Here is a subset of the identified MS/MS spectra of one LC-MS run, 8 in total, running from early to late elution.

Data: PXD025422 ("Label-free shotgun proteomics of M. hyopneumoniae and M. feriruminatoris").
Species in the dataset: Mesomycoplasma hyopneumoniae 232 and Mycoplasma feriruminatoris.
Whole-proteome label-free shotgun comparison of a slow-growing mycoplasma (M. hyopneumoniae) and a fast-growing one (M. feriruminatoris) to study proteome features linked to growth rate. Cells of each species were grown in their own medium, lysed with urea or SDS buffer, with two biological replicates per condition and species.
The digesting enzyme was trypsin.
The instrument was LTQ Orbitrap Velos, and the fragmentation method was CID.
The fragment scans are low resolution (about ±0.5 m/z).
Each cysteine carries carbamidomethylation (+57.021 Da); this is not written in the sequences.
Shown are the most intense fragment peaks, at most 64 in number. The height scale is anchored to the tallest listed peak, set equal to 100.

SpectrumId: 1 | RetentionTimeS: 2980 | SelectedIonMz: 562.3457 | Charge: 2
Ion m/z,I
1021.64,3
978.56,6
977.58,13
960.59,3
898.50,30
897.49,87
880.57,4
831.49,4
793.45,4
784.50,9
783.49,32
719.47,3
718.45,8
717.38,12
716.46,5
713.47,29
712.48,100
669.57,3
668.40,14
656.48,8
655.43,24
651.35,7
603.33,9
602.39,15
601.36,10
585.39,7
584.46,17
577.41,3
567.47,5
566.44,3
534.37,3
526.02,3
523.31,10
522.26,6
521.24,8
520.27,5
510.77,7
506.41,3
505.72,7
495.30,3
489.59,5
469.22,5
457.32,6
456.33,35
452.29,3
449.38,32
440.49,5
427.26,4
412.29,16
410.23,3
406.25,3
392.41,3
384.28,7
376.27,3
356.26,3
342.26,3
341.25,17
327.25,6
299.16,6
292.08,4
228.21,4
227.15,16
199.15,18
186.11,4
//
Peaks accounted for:
  456.33 y_4
  584.46 y_5 +Q
  655.43 y_6 +A
  712.48 y_7 +G
  783.49 y_8 +A
  897.49 y_9 +N
  449.38 y_9++
  227.15 b_2 +LI
  341.25 b_3 +N
  412.29 b_4 +A
  469.22 b_5 +G
  668.40 b_7 +AQ
  977.58 b_10 +PLV
  880.57 y_9-NH3
  452.29 b_5-NH3
  523.31 b_6-NH3
  651.35 b_7-NH3
  960.59 b_10-NH3
  199.15 a_2
  384.28 a_4
  457.32 y_4 M+1
  585.39 y_5 M+1
  656.48 y_6 M+1
  669.57 b_7 M+1
  713.47 y_7 M+1
  784.50 y_8 M+1
  898.50 y_9 M+1
  978.56 b_10 M+1
Candidates, best first:
* LINAGAQPLVK | 0.99
Molecular formula: C51H90N14O14; Theoretical neutral mass: 1122.6761 Da; Precursor neutral mass: 1122.677 Da

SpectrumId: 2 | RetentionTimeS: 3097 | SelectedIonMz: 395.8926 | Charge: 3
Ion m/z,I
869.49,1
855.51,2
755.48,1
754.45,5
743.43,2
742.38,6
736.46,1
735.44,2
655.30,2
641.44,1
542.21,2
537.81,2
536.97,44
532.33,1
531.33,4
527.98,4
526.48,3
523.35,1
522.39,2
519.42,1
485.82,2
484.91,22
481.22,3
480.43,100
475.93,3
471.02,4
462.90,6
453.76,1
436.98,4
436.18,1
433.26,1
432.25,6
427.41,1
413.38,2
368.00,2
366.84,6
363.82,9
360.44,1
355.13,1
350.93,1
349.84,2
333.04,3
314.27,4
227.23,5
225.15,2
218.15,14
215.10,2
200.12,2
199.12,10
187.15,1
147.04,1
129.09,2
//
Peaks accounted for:
  218.15 y_2 +AK
  432.25 y_4 +VD
  531.33 y_5 +V
  735.44 y_7 +GF
  436.98 y_8++ +H
  480.43 y_9++ +S
  536.97 y_10++ +L
  227.23 b_2 +LL
  314.27 b_3 +S
  655.30 b_6 +HGF
  754.45 b_7 +V
  484.91 b_9++ +VD
  129.09 y_1-H2O
  527.98 y_10-H2O++
  475.93 b_9-H2O++
  199.12 a_2
  532.33 y_5 M+1
  755.48 b_7 M+1
Candidates, best first:
* LLSHGFVVDAK | 0.99
Molecular formula: C55H88N14O15; Theoretical neutral mass: 1184.6554 Da; Precursor neutral mass: 1184.656 Da

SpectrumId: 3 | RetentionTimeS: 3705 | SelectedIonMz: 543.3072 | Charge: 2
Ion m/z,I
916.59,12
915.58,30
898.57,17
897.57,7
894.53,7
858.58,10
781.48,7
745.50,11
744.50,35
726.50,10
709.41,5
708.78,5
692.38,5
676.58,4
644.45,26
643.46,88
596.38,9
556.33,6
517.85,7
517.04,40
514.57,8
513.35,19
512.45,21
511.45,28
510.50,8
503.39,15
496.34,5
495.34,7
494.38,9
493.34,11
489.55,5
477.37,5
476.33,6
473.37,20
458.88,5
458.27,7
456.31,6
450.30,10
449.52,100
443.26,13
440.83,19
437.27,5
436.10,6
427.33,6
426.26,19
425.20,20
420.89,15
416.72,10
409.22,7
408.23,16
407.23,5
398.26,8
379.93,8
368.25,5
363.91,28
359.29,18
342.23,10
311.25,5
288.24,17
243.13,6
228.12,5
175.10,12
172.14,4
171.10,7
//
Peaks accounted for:
  175.10 y_1 +R
  288.24 y_2 +L
  359.29 y_3 +A
  473.37 y_4 +N
  643.46 y_6 +LG
  744.50 y_7 +T
  858.58 y_8 +N
  915.58 y_9 +G
  458.27 y_9++
  171.10 b_2 +GL
  228.12 b_3 +G
  342.23 b_4 +N
  443.26 b_5 +T
  556.33 b_6 +L
  456.31 y_4-NH3
  726.50 y_7-H2O
  897.57 y_9-H2O
  898.57 y_9-NH3
  449.52 y_9-H2O++
  425.20 b_5-H2O
  596.38 b_7-NH3
  709.41 b_8-H2O
  781.48 b_9-NH3
  894.53 b_10-NH3
  644.45 y_6 M+1
  745.50 y_7 M+1
  916.59 y_9 M+1
Candidates, best first:
* GLGNTLGNALR | 0.99
Molecular formula: C45H80N16O15; Theoretical neutral mass: 1084.5989 Da; Precursor neutral mass: 1084.600 Da

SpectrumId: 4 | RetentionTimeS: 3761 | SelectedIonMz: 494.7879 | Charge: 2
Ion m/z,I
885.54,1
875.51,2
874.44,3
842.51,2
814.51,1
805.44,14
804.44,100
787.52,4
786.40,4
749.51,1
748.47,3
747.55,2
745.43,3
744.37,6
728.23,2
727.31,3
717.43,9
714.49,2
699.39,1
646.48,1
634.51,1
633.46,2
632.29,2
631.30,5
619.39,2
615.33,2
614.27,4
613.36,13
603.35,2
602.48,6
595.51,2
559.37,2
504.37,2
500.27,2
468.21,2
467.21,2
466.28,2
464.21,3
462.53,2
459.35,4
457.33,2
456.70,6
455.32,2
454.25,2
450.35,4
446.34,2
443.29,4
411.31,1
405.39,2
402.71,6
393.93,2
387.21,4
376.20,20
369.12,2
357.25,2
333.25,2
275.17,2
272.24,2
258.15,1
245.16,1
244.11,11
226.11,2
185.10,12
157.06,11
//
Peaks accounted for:
  376.20 y_3 +TQK
  602.48 y_5 +LL
  717.43 y_6 +D
  804.44 y_7 +S
  402.71 y_7++
  459.35 y_8++ +I
  185.10 b_2 +AI
  387.21 b_4 +SD
  500.27 b_5 +L
  613.36 b_6 +L
  842.51 b_8 +TQ
  786.40 y_7-H2O
  369.12 b_4-H2O
  157.06 a_2
  244.11 a_3
  603.35 y_5 M+1
  614.27 b_6 M+1
  805.44 y_7 M+1
Candidates, best first:
* AISDLLTQK | 0.99
Molecular formula: C43H77N11O15; Theoretical neutral mass: 987.5601 Da; Precursor neutral mass: 987.561 Da

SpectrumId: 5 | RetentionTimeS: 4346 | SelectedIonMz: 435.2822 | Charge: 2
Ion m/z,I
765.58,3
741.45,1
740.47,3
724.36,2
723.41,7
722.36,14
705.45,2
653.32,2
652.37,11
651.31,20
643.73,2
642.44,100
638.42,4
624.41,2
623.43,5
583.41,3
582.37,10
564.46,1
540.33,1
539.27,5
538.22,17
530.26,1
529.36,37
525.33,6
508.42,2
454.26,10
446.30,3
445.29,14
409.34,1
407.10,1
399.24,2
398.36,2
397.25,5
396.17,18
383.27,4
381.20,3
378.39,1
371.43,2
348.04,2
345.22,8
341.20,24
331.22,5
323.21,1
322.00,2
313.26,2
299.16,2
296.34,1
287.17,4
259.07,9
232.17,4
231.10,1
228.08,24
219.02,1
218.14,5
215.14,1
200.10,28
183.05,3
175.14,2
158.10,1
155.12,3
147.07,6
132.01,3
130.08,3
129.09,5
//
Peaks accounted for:
  175.14 y_1 +R
  232.17 y_2 +G
  345.22 y_3 +I
  529.36 y_5 +LA
  642.44 y_6 +L
  228.08 b_2 +NI
  341.20 b_3 +L
  454.26 b_4 +L
  525.33 b_5 +A
  638.42 b_6 +I
  200.10 a_2
  313.26 a_3
  530.26 y_5 M+1
Candidates, best first:
* NILLAIGR | 0.99
Molecular formula: C39H72N12O10; Theoretical neutral mass: 868.5494 Da; Precursor neutral mass: 868.550 Da

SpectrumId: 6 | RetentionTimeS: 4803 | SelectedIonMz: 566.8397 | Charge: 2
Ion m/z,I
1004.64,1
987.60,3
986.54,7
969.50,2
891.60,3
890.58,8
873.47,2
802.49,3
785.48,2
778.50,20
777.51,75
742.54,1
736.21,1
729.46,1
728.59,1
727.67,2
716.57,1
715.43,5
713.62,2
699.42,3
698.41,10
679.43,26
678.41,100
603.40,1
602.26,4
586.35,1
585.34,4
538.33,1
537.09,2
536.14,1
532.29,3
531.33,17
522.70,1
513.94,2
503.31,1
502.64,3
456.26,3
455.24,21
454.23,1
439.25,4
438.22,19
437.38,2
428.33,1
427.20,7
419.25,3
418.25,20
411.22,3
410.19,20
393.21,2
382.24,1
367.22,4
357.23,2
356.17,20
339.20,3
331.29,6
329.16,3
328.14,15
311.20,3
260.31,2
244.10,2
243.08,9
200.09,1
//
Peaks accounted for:
  331.29 y_3 +AIK
  418.25 y_4 +S
  531.33 y_5 +I
  678.41 y_6 +F
  777.51 y_7 +V
  890.58 y_8 +L
  243.08 b_3 +AGN
  356.17 b_4 +L
  455.24 b_5 +V
  602.26 b_6 +F
  715.43 b_7 +I
  802.49 b_8 +S
  339.20 b_4-NH3
  438.22 b_5-NH3
  585.34 b_6-NH3
  698.41 b_7-NH3
  785.48 b_8-NH3
  969.50 b_10-NH3
  328.14 a_4
  427.20 a_5
  357.23 b_4 M+1
  419.25 y_4 M+1
  439.25 b_5-NH3 M+1
  456.26 b_5 M+1
  532.29 y_5 M+1
  586.35 b_6-NH3 M+1
  603.40 b_6 M+1
  679.43 y_6 M+1
  699.42 b_7-NH3 M+1
  716.57 b_7 M+1
  778.50 y_7 M+1
  891.60 y_8 M+1
Candidates, best first:
* AGNLVFISAIK | 0.99
Molecular formula: C53H89N13O14; Theoretical neutral mass: 1131.6652 Da; Precursor neutral mass: 1131.665 Da

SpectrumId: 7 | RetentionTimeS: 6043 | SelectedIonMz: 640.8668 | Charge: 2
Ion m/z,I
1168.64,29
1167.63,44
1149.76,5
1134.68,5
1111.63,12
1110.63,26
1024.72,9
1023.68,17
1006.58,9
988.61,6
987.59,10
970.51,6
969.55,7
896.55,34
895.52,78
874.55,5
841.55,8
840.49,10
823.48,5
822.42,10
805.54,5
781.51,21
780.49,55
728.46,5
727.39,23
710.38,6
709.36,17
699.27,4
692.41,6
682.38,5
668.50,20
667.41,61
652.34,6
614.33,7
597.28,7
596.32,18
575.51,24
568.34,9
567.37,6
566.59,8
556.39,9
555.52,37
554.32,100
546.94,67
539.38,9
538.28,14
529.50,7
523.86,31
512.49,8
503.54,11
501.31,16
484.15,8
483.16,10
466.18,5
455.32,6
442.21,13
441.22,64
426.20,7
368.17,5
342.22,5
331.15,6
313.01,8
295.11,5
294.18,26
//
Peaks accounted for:
  294.18 y_2 +FK
  441.22 y_3 +F
  554.32 y_4 +L
  667.41 y_5 +I
  780.49 y_6 +L
  895.52 y_7 +D
  1023.68 y_8 +Q
  512.49 y_8++
  1110.63 y_9 +S
  1167.63 y_10 +G
  501.31 b_5
  614.33 b_6 +L
  727.39 b_7 +I
  840.49 b_8 +L
  987.59 b_9 +F
  1134.68 b_10 +F
  1006.58 y_8-NH3
  546.94 y_9-H2O++
  1149.76 y_10-H2O
  575.51 y_10-H2O++
  368.17 b_4-H2O
  483.16 b_5-H2O
  596.32 b_6-H2O
  709.36 b_7-H2O
  822.42 b_8-H2O
  969.55 b_9-H2O
  442.21 y_3 M+1
  668.50 y_5 M+1
  728.46 b_7 M+1
  781.51 y_6 M+1
  896.55 y_7 M+1
  988.61 b_9 M+1
  1024.72 y_8 M+1
  1111.63 y_9 M+1
  1168.64 y_10 M+1
Candidates, best first:
* IGSQDLILFFK | 0.99
Molecular formula: C62H97N13O16; Theoretical neutral mass: 1279.7176 Da; Precursor neutral mass: 1279.719 Da

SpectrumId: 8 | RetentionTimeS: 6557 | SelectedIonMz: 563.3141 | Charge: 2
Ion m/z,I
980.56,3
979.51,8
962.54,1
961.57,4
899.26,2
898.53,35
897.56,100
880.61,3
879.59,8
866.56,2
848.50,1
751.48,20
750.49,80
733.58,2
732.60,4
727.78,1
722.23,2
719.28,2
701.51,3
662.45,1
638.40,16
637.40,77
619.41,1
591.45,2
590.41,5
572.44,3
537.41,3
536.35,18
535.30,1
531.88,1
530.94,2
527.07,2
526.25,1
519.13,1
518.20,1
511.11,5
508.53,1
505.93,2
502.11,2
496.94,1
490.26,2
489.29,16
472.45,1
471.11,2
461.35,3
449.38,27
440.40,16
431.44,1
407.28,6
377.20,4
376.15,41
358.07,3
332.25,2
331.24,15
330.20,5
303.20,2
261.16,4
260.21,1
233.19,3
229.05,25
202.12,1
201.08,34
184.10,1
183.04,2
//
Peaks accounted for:
  407.28 y_3 +FLK
  536.35 y_4 +E
  637.40 y_5 +T
  750.49 y_6 +L
  897.56 y_7 +F
  449.38 y_7++
  229.05 b_2 +DL
  376.15 b_3 +F
  489.29 b_4 +L
  590.41 b_5 +T
  719.28 b_6 +E
  866.56 b_7 +F
  979.51 b_8 +L
  732.60 y_6-H2O
  879.59 y_7-H2O
  440.40 y_7-H2O++
  358.07 b_3-H2O
  572.44 b_5-H2O
  701.51 b_6-H2O
  961.57 b_8-H2O
  201.08 a_2
  461.35 a_4
  377.20 b_3 M+1
  490.26 b_4 M+1
  537.41 y_4 M+1
  591.45 b_5 M+1
  638.40 y_5 M+1
  733.58 y_6-H2O M+1
  751.48 y_6 M+1
  880.61 y_7-H2O M+1
  898.53 y_7 M+1
  962.54 b_8-H2O M+1
  980.56 b_8 M+1
Candidates, best first:
* DLFLTEFLK | 0.99
Molecular formula: C55H84N10O15; Theoretical neutral mass: 1124.6118 Da; Precursor neutral mass: 1124.614 Da